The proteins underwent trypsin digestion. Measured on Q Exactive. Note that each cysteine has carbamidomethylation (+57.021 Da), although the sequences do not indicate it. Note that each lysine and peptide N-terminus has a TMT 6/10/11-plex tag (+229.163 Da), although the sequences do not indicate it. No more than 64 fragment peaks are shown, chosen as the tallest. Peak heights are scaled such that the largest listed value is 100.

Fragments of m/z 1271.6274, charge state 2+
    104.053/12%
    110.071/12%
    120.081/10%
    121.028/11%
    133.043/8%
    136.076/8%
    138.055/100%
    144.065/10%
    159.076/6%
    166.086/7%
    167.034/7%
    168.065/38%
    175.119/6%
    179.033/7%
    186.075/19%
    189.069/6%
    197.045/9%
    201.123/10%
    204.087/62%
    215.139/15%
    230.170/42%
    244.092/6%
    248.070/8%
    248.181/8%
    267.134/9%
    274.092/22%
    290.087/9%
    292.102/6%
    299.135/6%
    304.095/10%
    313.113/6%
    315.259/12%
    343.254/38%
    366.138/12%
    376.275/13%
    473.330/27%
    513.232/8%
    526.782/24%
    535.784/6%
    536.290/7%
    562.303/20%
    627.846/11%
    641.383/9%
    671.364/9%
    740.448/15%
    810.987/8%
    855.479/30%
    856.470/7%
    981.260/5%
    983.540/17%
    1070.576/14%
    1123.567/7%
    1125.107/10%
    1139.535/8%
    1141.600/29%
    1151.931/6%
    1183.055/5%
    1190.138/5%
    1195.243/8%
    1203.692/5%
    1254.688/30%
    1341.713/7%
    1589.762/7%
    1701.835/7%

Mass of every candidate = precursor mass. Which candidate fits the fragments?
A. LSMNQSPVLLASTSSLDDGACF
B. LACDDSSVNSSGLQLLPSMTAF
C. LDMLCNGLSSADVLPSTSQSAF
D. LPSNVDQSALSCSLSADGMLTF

D; LPSNVDQSALSCSLSADGMLTF.

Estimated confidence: very strong, 99%
What each peak is: whole tag (230.170) | b1 (343.254) | b10 (1254.688) | b6 (855.479) | b9 (1141.600) | b7 (983.540) | b5 (740.448) | b8 (1070.576) | a1 (315.259) | imm. M (104.053) | imm. F (120.081) | internal DGM (304.095) | b4 (641.383) | y2 (267.134) | imm. C(cam) (133.043) | internal PSNVD (513.232) | b11 (1341.713) | y1 (166.086) | internal ADG (244.092) | internal PSN (299.135)